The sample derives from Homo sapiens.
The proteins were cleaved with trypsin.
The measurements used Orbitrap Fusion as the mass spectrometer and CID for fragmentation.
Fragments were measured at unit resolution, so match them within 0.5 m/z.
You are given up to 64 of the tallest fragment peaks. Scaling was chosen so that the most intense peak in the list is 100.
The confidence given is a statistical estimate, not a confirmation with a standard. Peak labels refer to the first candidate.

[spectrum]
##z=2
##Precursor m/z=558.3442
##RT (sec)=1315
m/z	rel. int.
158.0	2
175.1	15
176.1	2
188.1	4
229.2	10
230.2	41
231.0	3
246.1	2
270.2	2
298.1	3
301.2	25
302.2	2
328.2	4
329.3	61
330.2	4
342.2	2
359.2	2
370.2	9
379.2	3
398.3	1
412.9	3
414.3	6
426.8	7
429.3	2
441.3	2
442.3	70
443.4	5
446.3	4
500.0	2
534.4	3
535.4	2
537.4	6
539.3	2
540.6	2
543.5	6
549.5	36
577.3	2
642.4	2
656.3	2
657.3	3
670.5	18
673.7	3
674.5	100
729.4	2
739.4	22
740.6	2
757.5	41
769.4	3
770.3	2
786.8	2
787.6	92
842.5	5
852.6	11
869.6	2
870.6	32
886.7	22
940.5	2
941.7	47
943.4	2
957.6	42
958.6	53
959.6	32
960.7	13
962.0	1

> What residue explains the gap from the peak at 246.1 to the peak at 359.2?
Between the peaks lies a gap of 113.1, matching leucine or isoleucine (L/I), for which the residue mass is 113.1.

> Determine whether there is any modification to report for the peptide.
Yes, specifically a TMT 6/10/11-plex tag on the N-terminus.

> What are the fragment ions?
| m/z | ion |
|---|---|
| 175.1 | y1 |
| 229.2 | y2-NH3 |
| 246.1 | y2 |
| 301.2 | a1 |
| 329.3 | b1 |
| 342.2 | y3-NH3 |
| 359.2 | y3 |
| 442.3 | b2 |
| 443.4 | b2 isotope |
| 446.3 | y4 |
| 549.5 | p-H2O++ |
| 577.3 | y5 |
| 670.5 | b4 |
| 674.5 | y6 |
| 739.4 | b5-H2O |
| 757.5 | b5 |
| 787.6 | y7 |
| 852.6 | b6-H2O |
| 870.6 | b6 |
| 941.7 | b7 |

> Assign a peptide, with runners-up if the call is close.
(+229.16)-VLPMSIAR
P(correct): 85%
Alternatives: (+229.16)-VIPMSLAR (prob. 15%)
These differ only by I and L, which have the same mass.

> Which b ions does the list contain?
b1, b2, b4, b5, b6 and b7.

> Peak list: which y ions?
y1, y2, y3, y4, y5, y6 and y7.